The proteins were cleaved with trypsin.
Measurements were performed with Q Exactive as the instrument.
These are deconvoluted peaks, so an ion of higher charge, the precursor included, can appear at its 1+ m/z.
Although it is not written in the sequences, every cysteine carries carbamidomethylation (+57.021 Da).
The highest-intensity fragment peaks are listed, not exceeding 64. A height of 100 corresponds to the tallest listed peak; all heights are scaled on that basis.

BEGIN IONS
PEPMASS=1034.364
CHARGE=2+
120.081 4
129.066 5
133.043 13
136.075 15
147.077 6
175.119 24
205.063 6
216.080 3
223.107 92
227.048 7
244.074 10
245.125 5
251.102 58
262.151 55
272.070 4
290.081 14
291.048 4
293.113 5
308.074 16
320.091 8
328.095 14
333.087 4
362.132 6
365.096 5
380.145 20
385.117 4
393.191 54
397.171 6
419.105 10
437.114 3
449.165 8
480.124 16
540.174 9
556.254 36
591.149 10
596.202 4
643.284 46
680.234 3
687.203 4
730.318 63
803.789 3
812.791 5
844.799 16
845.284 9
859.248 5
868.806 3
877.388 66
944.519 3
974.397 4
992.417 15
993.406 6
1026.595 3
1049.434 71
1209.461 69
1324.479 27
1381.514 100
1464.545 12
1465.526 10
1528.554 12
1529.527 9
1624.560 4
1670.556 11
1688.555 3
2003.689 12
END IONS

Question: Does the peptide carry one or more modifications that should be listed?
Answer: Yes. To report: oxidation on M5.

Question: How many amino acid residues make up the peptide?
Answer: The peptide is 17 residues long.

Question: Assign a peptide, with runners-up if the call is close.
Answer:
  SYECM(+15.99)GDCGDFSSYMSR - 99%

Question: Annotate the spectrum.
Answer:
- 120.081: imm. F
- 133.043: imm. C(cam)
- 136.075: imm. Y
- 175.119: y1
- 205.063: internal M(+15.99)G
- 223.107: a2
- 245.125: y2-17
- 251.102: b2
- 262.151: y2
- 272.070: internal EC-18
- 290.081: internal EC
- 293.113: internal YE
- 308.074: internal CM(+15.99)
- 320.091: internal M(+15.99)GD
- 333.087: internal GDC
- 362.132: b3-18
- 365.096: internal CM(+15.99)G
- 380.145: b3
- 393.191: y3
- 419.105: internal ECM(+15.99)-18
- 437.114: internal ECM(+15.99)
- 480.124: internal CM(+15.99)GD
- 540.174: b4
- 556.254: y4
- 643.284: y5
- 680.234: b6-64
- 687.203: b5
- 730.318: y6
- 812.791: y14-64^2
- 844.799: y14^2
- 877.388: y7
- 974.397: y8-18
- 992.417: y8
- 1049.434: y9
- 1209.461: y10
- 1324.479: y11
- 1381.514: y12
- 1464.545: y13-64
- 1528.554: y13
- 1670.556: y14-18

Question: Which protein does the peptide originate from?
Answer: Crystallin, gamma M2d16 isoform X1 (crygm2d16, A0AB32TY76), residues 26 to 42 (other genes whose proteins hold it: 7).

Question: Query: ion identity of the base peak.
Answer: Ion: y12. m/z: 1381.514. Corresponds to the last 12 residues (GDCGDFSSYMSR), charge 1+.